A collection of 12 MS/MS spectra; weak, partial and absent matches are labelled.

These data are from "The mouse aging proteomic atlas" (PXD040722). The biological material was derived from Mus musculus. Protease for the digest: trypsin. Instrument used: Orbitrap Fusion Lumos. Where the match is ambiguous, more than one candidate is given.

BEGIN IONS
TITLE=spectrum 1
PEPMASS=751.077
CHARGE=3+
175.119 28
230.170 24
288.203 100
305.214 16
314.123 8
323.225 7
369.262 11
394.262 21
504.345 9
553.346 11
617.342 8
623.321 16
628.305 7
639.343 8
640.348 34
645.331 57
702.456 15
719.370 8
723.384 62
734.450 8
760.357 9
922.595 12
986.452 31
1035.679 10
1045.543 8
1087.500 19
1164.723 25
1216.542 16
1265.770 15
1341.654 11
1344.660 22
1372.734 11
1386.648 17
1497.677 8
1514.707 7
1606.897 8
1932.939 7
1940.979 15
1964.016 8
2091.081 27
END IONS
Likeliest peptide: [TMTpro]-K[TMTpro]QGIETPEDQNDLR 99%
Monoisotopic mass: 2250.2101 Da | Termini: one end was not made by the enzyme
Peak labels: y1 = 175.119, y2 = 288.203, intact tag = 305.214, b1²⁺ = 369.262, y5-NH3 = 628.305, y5 = 645.331, y6 = 760.357, b3 = 922.595, y8 = 986.452, b4 = 1035.679, y9 = 1087.500, b5 = 1164.723, y10 = 1216.542, b6 = 1265.770, y12 = 1386.648, y13-NH3 = 1497.677, y13 = 1514.707, b9 = 1606.897, b12 = 1964.016

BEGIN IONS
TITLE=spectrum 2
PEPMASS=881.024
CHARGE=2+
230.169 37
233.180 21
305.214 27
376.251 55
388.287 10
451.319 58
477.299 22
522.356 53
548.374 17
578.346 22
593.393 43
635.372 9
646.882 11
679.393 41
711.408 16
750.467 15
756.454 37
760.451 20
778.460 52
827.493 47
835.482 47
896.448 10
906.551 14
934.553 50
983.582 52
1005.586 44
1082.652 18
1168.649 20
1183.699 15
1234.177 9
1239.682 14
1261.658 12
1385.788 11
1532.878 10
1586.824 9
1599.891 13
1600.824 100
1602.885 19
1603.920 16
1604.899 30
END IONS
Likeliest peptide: [TMTpro]-ATTTVGVAYAAK[TMTpro] 99%
Monoisotopic mass: 1760.0329 Da | Termini: one end was not made by the enzyme
Peak labels: intact tag = 305.214, b1 = 376.251, y1 = 451.319, b2 = 477.299, y2 = 522.356, b3 = 578.346, y3 = 593.393, b4 = 679.393, a5 = 750.467, y4 = 756.454, b5-H2O = 760.451, b5 = 778.460, y5 = 827.493, b6 = 835.482, a7 = 906.551, b7 = 934.553, y7 = 983.582, b8 = 1005.586, y8 = 1082.652, b9 = 1168.649, y9 = 1183.699, b10 = 1239.682, y11 = 1385.788

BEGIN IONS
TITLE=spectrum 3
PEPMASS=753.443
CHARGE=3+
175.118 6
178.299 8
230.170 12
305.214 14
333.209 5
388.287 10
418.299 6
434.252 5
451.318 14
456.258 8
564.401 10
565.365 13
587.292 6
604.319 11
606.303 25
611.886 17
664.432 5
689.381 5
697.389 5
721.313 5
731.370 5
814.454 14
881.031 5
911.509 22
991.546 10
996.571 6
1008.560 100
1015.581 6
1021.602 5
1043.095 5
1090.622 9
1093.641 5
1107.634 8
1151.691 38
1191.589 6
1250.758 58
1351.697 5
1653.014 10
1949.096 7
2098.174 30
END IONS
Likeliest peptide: [TMTpro]-GQ[Deamidated]DIK[TMTpro]VPPPLPQFGR 95%
Monoisotopic mass: 2257.3080 Da
Peak labels: y1 = 175.118, intact tag = 305.214, y8²⁺ = 456.258, y5-NH3 = 587.292, y5 = 604.319, b3 = 606.303, y7 = 814.454, y8 = 911.509, y9 = 1008.560, y10 = 1107.634, b5 = 1151.691, b6 = 1250.758, y12 = 1653.014

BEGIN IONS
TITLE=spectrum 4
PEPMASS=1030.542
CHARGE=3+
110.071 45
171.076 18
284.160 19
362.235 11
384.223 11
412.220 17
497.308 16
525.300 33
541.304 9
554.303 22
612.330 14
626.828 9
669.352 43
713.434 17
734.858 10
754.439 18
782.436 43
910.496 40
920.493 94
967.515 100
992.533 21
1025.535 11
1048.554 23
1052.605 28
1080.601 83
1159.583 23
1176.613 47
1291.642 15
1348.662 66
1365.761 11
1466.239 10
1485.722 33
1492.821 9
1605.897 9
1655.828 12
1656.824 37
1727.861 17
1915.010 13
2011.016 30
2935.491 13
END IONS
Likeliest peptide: [TMTpro]-GYSGLQGLP[Oxidation]GLAGLHGDQGAP[Oxidation]GPVGPAGPR 70%
Peak labels: imm(H) = 110.071, int. P[Oxidation]G = 171.076, int. GLP[Oxidation] = 284.160, b1 = 362.235, int. QGLP[Oxidation] = 412.220, a2 = 497.308, b2 = 525.300, y6 = 554.303, b3 = 612.330, b4 = 669.352, a5 = 754.439, b5 = 782.436, b6 = 910.496, y10 = 920.493, b7 = 967.515, y12 = 1048.554, a8 = 1052.605, b8 = 1080.601, y13-NH3 = 1159.583, y13 = 1176.613, y14 = 1291.642, y15 = 1348.662, y16 = 1485.722, y18 = 1655.828

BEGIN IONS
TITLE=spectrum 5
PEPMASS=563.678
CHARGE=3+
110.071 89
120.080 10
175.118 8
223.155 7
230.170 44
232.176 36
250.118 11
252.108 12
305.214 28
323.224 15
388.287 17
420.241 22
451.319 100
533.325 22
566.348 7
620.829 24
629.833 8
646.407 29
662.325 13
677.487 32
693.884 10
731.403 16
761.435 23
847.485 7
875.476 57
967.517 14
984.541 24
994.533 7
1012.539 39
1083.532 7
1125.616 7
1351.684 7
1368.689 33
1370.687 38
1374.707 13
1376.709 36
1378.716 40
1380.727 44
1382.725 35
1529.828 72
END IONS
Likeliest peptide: [TMTpro]-DLLN[Deamidated]NHILK[TMTpro] 95%
Monoisotopic mass: 1688.0118 Da
Peak labels: imm(H) = 110.071, int. NH = 252.108, intact tag = 305.214, b1 = 420.241, y1 = 451.319, b2 = 533.325, b3 = 646.407, y3 = 677.487, b4 = 761.435, a5 = 847.485, b5 = 875.476, a6 = 984.541, b6-H2O = 994.533, b6 = 1012.539, b7 = 1125.616

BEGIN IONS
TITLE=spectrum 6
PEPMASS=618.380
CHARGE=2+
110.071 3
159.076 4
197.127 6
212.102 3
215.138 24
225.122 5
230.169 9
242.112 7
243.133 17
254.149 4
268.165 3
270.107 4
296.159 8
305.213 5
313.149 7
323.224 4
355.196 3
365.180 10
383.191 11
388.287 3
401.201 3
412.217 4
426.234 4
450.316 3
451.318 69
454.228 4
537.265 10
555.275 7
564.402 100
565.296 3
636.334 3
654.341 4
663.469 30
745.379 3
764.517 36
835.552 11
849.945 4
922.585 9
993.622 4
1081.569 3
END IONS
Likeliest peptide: ELASATVIK[TMTpro] 99%
Monoisotopic mass: 1234.7457 Da
Peak labels: int. AS = 159.076, a2 = 215.138, b2-H2O = 225.122, b2 = 243.133, b3-H2O = 296.159, intact tag = 305.213, b4-H2O = 383.191, b4 = 401.201, y1 = 451.318, b5-H2O = 454.228, b6-H2O = 555.275, y2 = 564.402, b7-H2O = 654.341, y3 = 663.469, y4 = 764.517, y5 = 835.552, y6 = 922.585, y7 = 993.622

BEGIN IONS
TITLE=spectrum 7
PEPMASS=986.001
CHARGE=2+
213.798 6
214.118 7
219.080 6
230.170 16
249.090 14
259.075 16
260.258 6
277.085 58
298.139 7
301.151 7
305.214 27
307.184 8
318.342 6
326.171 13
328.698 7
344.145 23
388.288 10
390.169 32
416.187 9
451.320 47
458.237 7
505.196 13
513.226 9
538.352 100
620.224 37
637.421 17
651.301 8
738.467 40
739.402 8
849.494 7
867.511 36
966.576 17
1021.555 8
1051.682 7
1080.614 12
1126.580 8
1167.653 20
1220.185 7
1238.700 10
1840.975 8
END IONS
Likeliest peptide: M[Oxidation]EIDDLASNVETVSK[TMTpro] 99%
Monoisotopic mass: 1969.9839 Da
Peak labels: int. NV = 214.118, a2 = 249.090, b2-H2O = 259.075, b2 = 277.085, int. SNV = 301.151, intact tag = 305.214, b3-CH4SO = 326.171, int. IDD = 344.145, b3 = 390.169, y1 = 451.320, b4 = 505.196, y2 = 538.352, b5 = 620.224, y3 = 637.421, y4 = 738.467, y5-H2O = 849.494, y5 = 867.511, y6 = 966.576, y7 = 1080.614, y8 = 1167.653, y9 = 1238.700

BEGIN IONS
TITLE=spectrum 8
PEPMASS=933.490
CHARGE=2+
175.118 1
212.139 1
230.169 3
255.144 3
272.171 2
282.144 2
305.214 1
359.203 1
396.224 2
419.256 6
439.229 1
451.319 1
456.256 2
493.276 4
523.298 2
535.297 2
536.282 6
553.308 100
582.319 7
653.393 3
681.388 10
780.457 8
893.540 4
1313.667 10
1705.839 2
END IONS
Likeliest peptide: [TMTpro]-NYVVLSW[Dioxidation]DPPSPR 85%
Monoisotopic mass: 1864.9644 Da
Peak labels: y1 = 175.118, y2-NH3 = 255.144, y2 = 272.171, int. PPS = 282.144, intact tag = 305.214, y3 = 359.203, b1 = 419.256, y4-NH3 = 439.229, y4 = 456.256, y5-H2O = 535.297, y5-NH3 = 536.282, y5 = 553.308, b2 = 582.319, a3 = 653.393, b3 = 681.388, b4 = 780.457, b5 = 893.540, b8 = 1313.667

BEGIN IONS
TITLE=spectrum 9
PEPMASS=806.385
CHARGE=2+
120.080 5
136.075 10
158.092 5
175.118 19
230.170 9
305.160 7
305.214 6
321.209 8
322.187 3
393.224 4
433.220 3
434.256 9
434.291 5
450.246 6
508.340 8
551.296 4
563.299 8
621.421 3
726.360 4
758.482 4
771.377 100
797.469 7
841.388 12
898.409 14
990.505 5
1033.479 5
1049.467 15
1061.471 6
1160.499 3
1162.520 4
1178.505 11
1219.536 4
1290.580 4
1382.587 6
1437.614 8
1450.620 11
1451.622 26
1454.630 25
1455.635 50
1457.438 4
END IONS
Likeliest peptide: [TMTpro]-EEYN[Deamidated]GYTGAFR 99%
Monoisotopic mass: 1610.7537 Da
Peak labels: imm(F) = 120.080, imm(Y) = 136.075, y1-NH3 = 158.092, y1 = 175.118, y2-NH3 = 305.160, intact tag = 305.214, y2 = 322.187, y3 = 393.224, y4-NH3 = 433.220, b1 = 434.256, y4 = 450.246, y5 = 551.296, b2 = 563.299, b3 = 726.360, y7 = 771.377, b4 = 841.388, b5 = 898.409, a6 = 1033.479, y9 = 1049.467, b6 = 1061.471, y10-H2O = 1160.499, b7 = 1162.520, y10 = 1178.505, b8 = 1219.536, b9 = 1290.580

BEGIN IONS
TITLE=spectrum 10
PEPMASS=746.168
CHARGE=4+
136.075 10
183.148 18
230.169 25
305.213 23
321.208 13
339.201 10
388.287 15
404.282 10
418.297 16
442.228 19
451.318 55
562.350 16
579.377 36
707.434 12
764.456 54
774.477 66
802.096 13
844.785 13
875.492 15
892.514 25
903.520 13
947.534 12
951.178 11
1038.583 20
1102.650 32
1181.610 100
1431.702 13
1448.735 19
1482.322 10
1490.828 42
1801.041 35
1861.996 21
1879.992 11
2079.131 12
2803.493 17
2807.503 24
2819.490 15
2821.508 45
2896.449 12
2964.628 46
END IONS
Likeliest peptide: no confident match

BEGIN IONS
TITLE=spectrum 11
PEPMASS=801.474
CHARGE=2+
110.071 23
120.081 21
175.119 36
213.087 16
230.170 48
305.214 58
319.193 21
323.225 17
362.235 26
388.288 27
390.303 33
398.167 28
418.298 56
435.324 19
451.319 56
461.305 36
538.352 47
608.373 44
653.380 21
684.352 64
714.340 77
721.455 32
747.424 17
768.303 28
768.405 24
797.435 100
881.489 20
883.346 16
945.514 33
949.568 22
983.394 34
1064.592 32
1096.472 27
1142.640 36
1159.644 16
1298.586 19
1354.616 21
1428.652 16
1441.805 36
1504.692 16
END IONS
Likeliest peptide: [TMTpro]-LW[Trp->Kynurenin]LLDDSK[TMTpro] 90%
Monoisotopic mass: 1600.9322 Da
Peak labels: intact tag = 305.214, a1 = 390.303, b1 = 418.298, y1 = 451.319, y2 = 538.352, b2 = 608.373, y3 = 653.380, b3 = 721.455, y4 = 768.405, y5 = 881.489, b5 = 949.568, b6 = 1064.592

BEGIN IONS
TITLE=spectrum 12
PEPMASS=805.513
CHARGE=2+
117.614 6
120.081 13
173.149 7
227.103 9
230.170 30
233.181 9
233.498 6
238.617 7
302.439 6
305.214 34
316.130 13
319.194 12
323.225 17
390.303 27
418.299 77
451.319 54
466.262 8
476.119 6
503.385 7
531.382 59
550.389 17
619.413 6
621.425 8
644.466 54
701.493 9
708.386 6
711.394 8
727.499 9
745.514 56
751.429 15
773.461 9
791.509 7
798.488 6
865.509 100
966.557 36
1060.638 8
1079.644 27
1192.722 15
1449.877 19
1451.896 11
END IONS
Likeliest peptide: [TMTpro]-LLLTPW[Dioxidation]VK[TMTpro] 90%
Monoisotopic mass: 1609.0100 Da
Peak labels: intact tag = 305.214, int. PW[Dioxidation] = 316.130, a1 = 390.303, b1 = 418.299, y1 = 451.319, a2 = 503.385, b2 = 531.382, y2 = 550.389, b3 = 644.466, b4-H2O = 727.499, b4 = 745.514, y3-NH3 = 751.429, y4 = 865.509, y5 = 966.557, b6 = 1060.638, y6 = 1079.644, y7 = 1192.722